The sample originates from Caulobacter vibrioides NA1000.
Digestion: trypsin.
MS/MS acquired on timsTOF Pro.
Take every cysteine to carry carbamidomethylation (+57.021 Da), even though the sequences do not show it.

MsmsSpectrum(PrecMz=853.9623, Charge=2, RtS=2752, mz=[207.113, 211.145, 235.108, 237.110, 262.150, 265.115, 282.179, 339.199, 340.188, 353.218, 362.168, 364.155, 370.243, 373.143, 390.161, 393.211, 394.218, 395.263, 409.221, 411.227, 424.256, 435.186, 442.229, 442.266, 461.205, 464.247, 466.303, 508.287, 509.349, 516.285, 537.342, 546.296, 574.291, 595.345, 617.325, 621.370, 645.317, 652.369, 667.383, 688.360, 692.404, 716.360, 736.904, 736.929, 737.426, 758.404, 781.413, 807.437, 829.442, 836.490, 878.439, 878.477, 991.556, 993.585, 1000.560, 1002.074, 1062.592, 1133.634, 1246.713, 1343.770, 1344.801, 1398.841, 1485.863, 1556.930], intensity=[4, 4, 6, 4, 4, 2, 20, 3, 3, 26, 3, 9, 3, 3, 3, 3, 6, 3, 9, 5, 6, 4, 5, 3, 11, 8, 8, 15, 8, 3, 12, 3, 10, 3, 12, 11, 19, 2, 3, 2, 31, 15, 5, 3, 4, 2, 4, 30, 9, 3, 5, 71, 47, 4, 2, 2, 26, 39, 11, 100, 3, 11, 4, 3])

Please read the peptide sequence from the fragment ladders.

Precursor neutral mass is 1705.910 Da (m/z 853.9623, charge state 2+).

y series, read from the C-terminus, beginning at water plus a proton (19.018):
y2 262.150: +243.132 = perhaps D + K, or R + S (order unknown)
y3 409.221: +147.071 = F
y4 508.287: +99.066 = V
y5 621.370: +113.083 = L/I
y6 692.404: +71.034 = A
y7 807.437: +115.033 = D
y8 878.477: +71.040 = A
y9 991.556: +113.079 = L/I
y10 1062.592: +71.036 = A
y11 1133.634: +71.042 = A
y12 1246.713: +113.079 = L/I
y13 1343.770: +97.057 = P
What is left from the last y ion to MH+: 363.15 = a stretch that the mass alone does not identify

Series: b; read from: N-terminus; start: a proton (1.007):
b2 235.108: +234.101 = perhaps A + Y, or F + S, or H + P (order unknown)
b3 364.155: +129.047 = E
b4 461.205: +97.050 = P
b5 574.291: +113.086 = L/I
b6 645.317: +71.026 = A
b7 716.360: +71.043 = A
b8 829.442: +113.082 = L/I

Result: <234.101>EPLAALADALVF<243.132>, incomplete where a mass is shown. I and L are not distinguished.

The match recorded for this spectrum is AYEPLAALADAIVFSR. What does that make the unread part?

AY weighs 234.100, for the gap of 234.101.
SR weighs 243.133, for the gap of 243.132.
The whole peptide comes to 1705.904 Da, against 1705.910 measured.

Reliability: near certain
Peak labels:
207.113  a2
211.145  internal-PL
235.108  b2
262.150  y2
282.179  internal-PLA
340.188  internal-EPL
353.218  internal-PLAA
364.155  b3
409.221  y3
411.227  internal-EPLA
461.205  b4
466.303  internal-PLAAL
508.287  y4
537.342  internal-PLAALA
574.291  b5
617.325  a6
621.370  y5
645.317  b6
692.404  y6
716.360  b7
736.904  y14++
807.437  y7
829.442  b8
878.477  y8
991.556  y9
1062.592  y10
1133.634  y11
1246.713  y12
1343.770  y13